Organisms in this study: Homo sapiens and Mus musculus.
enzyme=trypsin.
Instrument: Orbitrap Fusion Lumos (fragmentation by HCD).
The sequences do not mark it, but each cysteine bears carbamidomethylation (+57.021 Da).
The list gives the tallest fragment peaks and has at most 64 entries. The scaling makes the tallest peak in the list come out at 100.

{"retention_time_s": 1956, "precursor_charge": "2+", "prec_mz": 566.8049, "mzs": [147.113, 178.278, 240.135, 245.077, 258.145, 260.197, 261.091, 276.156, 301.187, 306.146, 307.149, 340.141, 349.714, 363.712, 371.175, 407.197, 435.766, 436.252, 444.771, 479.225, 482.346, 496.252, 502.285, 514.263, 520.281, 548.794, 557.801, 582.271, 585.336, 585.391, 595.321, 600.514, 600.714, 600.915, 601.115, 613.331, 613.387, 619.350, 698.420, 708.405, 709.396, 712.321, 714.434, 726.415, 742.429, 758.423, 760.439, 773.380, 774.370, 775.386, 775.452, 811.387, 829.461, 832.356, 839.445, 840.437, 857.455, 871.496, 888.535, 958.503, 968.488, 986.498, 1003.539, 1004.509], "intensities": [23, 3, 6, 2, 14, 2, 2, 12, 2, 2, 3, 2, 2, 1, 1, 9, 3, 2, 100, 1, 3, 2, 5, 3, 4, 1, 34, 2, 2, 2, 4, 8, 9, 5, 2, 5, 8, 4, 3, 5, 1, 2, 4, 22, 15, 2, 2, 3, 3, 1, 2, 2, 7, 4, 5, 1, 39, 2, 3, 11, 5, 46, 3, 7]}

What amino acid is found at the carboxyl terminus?
Lysine (K).

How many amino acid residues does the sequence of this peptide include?
Peptide length = 9 residues.

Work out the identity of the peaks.
147.113 y1 +K, 276.156 y2 +E, 407.197 y3 +M, 520.281 y4 +L, 619.350 y5 +V, 775.452 y6 +R, 888.535 y7 +L, 444.771 y7^2, 502.285 y8^2 +D, 245.077 b2 +ED, 514.263 b4 +LR, 613.331 b5 +V, 726.415 b6 +L, 363.712 b6^2, 857.455 b7 +M, 986.498 b8 +E, 258.145 y2-18, 758.423 y6-17, 435.766 y7-18^2, 496.252 b4-18, 595.321 b5-18, 708.405 b6-18, 709.396 b6-17, 839.445 b7-18, 840.437 b7-17, 968.488 b8-18, 585.336 a5, 698.420 a6, 829.461 a7, 958.503 a8, 557.801 p-18^2, 261.091 internal ME, 482.346 internal LRVL

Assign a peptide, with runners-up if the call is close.
EDLRVLMEK
Posterior probability: 99%

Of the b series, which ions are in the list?
b2, b4, b5, b6, b7 and b8.

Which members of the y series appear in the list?
y1, y2, y3, y4, y5, y6, y7 and y8.

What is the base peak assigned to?
m/z 444.771 is labelled y7^2, which refers to the last 7 residues (LRVLMEK), charge 2+.

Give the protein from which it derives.
Protein S100-A10 (S100A10, P60903, Homo sapiens), residues 29 to 37.